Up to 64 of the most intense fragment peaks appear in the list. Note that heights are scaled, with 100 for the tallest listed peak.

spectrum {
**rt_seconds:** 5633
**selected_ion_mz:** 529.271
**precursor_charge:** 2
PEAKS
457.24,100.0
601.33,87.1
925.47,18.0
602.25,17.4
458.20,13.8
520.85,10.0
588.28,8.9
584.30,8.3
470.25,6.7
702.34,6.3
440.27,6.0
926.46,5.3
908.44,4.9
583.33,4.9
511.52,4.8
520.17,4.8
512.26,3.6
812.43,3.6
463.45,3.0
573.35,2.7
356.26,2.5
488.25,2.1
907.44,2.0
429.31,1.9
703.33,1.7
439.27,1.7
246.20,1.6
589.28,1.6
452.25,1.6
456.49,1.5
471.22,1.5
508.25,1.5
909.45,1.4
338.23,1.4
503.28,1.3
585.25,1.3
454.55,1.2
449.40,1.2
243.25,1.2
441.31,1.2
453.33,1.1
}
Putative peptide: EILNMPNLN
Chance of being right: 0.99
Calculated monoisotopic mass: 1056.5274 Da | Backbone bonds with an ion: 5 of 8 | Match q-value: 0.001 | Precursor neutral mass: 1056.527 Da | Termini: one end was not made by the enzyme
Matched peaks: 246.20 -> y(2); 356.26 -> b(3); 440.27 -> y(4)-NH3; 441.31 -> y(4)-NH3 iso1; 457.24 -> y(4); 458.20 -> y(4) iso1; 470.25 -> b(4); 471.22 -> b(4) iso1; 573.35 -> a(5); 583.33 -> b(5)-H2O; 584.30 -> b(5)-NH3; 585.25 -> b(5)-NH3 iso1; 588.28 -> y(5); 589.28 -> y(5) iso1; 601.33 -> b(5); 602.25 -> b(5) iso1; 702.34 -> y(6); 703.33 -> y(6) iso1; 812.43 -> b(7); 907.44 -> b(8)-H2O; 908.44 -> b(8)-NH3; 909.45 -> b(8)-NH3 iso1; 925.47 -> b(8); 926.46 -> b(8) iso1

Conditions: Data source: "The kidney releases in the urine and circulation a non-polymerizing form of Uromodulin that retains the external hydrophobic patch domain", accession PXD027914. The specimen is from Homo sapiens. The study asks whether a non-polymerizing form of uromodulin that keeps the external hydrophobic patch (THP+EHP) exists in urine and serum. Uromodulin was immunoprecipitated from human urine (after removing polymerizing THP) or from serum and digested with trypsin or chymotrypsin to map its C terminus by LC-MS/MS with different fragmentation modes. The sample: method: Orbitrap Fusion Lumos, chymotrypsin digest, CID. Digest: chymotrypsin. These are CID spectra. Fragment masses are of low resolution, good to about 0.5 m/z.